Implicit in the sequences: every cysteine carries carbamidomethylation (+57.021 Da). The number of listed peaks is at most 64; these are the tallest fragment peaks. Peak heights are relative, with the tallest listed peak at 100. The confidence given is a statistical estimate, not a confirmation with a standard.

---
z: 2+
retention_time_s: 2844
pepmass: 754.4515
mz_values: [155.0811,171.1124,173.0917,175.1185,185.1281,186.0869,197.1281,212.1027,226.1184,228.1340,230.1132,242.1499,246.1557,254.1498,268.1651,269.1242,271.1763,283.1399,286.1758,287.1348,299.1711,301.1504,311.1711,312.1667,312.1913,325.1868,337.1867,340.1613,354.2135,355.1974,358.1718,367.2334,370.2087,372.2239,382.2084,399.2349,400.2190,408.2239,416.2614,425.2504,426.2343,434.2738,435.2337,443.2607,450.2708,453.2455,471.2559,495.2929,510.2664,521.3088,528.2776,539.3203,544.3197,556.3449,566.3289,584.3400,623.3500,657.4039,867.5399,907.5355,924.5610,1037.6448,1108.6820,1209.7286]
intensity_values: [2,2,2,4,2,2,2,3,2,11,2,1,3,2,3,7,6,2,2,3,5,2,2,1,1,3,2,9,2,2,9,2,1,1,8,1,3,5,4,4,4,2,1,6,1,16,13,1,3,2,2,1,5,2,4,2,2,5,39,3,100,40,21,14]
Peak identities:
- GP internal, 155.08
- b2, 171.11
- AT internal, 173.09
- y1, 175.12
- AI internal, 185.13
- QG internal, 186.09
- GAT-18 internal, 212.10
- b3, 228.13
- GAT internal, 230.11
- LQ internal, 242.15
- y2, 246.16
- IGP internal, 268.17
- a4, 271.18
- TAI internal, 286.18
- GGAT internal, 287.13
- b4, 299.17
- GATA internal, 301.15
- QGIA internal, 370.21
- a5, 372.22
- b5-18, 382.21
- y4-17, 399.23
- b5, 400.22
- y4, 416.26
- y8(2+), 434.27
- a6, 443.26
- b6-18, 453.25
- b6, 471.26
- y5, 544.32
- a7, 556.34
- b7-18, 566.33
- b7, 584.34
- b8-18, 623.35
- y6, 657.40
- y8, 867.54
- y9-17, 907.54
- y9, 924.56
- y10, 1037.64
- y11, 1108.68
- y12, 1209.73
Matches:
* LGGATAIGPILQGIAR [confident, 99%]
Modifications: none
Error: +0.2 ppm
Backbone bonds with an ion: 12 of 15
Source protein: Phosphate acetyltransferase (pta, A0A2D3ND28)
Species: Prevotella intermedia
Neutral mass: 1506.888 Da

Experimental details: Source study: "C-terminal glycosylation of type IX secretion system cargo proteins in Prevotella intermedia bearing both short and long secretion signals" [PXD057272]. The sample derives from Prevotella intermedia ATCC 25611 = DSM 20706. Conditions of this sample: strain: ATCC 25611; medium: brain-heart infusion and tryptic soy broth with hemin, vitamin K and cysteine; time: 24 h growth. Digested with trypsin. MS instrument: Orbitrap Fusion Lumos.